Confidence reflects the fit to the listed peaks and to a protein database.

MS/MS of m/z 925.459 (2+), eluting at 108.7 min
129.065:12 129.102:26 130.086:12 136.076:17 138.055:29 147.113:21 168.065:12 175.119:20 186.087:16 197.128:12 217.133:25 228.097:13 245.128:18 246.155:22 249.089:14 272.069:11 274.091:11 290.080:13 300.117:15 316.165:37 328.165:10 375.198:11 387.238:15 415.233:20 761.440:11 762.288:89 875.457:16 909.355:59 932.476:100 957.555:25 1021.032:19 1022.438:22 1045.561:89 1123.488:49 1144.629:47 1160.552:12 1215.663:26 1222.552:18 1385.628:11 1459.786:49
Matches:
#1 EC(+57.02)TPFAVIGSNTVVEAR | 0.99
Modified residues: carbamidomethylation on C2 | Elemental formula: C79H128N22O27S | Bonds covered: 10 of 16 | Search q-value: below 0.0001 | Organism: Sparus aurata
Peak assignments: y(9) (932.476); y(10) (1045.561); y(14) (1459.786); y(11) (1144.629); PFA internal (316.165); y(12) (1215.663); y(2) (246.155); PFAV internal (415.233); y(1) (175.119); y(8) (875.457); b(2) (290.080); b(2)-18 (272.069); y(3) (375.198)

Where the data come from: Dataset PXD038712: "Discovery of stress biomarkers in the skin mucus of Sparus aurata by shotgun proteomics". Organism of origin: Sparus aurata. Sample conditions: material: skin mucus; treatment: hypoxia. Digestion enzyme: trypsin. MS instrument: Q Exactive.